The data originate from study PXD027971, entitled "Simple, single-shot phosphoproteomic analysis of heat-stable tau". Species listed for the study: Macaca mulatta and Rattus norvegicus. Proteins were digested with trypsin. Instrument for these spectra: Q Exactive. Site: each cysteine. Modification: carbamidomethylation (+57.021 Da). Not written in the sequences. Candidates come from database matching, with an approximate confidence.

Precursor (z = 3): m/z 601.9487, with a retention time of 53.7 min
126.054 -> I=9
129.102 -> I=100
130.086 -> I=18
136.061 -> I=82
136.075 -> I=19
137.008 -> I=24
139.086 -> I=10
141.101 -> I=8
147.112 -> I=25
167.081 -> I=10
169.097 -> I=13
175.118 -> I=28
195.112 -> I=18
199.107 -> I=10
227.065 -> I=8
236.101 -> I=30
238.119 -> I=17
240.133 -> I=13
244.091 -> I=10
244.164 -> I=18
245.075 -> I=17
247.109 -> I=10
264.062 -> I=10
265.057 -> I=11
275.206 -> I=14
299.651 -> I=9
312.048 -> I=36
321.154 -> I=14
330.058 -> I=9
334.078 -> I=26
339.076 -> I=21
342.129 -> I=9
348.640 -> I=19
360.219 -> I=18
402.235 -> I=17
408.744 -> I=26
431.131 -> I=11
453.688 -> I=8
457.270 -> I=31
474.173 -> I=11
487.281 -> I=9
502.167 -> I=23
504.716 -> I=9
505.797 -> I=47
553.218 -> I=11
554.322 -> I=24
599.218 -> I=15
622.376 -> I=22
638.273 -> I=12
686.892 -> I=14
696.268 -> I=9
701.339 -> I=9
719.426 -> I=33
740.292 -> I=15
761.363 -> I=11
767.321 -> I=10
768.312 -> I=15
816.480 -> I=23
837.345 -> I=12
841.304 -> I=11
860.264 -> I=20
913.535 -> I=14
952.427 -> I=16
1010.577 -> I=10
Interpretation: S[Phospho]PS[Phospho]PAPPPPPPPPPRR
Match confidence: 99%
Chemical formula: C76H120N22O25P2 | Calculated monoisotopic mass: 1802.8270 Da | Share of listed intensity explained: 33%
Labelled peaks:
167.081,b2-H3PO4
175.118,y1
265.057,b2
334.078,b3-H3PO4
360.219,y6++
408.744,y7++
431.131,b4-H3PO4
457.270,y8++
502.167,b5-H3PO4
505.797,y9++
554.322,y10++
599.218,b6-H3PO4
622.376,y5
686.892,y13++
696.268,b7-H3PO4
719.426,y6
816.480,y7
913.535,y8
1010.577,y9